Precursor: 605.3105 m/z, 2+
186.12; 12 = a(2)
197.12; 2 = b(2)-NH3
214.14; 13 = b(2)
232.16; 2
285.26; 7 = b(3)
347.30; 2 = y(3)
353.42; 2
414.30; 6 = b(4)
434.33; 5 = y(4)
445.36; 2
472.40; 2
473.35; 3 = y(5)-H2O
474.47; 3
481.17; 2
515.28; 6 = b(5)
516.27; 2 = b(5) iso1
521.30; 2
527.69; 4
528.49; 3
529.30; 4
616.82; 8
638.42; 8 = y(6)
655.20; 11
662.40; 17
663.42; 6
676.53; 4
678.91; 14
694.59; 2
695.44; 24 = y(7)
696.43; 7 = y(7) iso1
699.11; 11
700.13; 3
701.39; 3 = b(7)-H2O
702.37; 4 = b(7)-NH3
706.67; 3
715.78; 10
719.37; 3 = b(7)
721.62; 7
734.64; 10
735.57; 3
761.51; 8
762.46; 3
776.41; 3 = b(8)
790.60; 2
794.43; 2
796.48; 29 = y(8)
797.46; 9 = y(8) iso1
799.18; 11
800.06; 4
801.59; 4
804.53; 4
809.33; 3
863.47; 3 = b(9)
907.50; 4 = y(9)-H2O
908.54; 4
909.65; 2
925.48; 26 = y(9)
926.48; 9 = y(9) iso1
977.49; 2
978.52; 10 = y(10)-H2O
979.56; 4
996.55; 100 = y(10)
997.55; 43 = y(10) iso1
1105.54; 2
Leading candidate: NVAETGFGSSLK
Match confidence: 99%
Alternatives: n/a
Formula: C52H84N14O19
Calculated monoisotopic mass: 1208.6037 Da
Precursor mass error: +2.3 ppm
Bond coverage: 8 of 11
Precursor neutral mass: 1208.606 Da
Residues the ladder does not order: N1-V2, S10-K12

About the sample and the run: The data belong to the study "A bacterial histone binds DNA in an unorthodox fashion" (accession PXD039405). Sample conditions: organism: Bdellovibrio bacteriovorus; material: cells; extract: sucrose gradient top fraction (soluble cytosolic proteins); method: LTQ Orbitrap Velos, CID, 120 min stepped gradient. Proteins were digested with trypsin. Fragmented by CID. Fragments were measured at unit resolution, so match them within 0.5 m/z.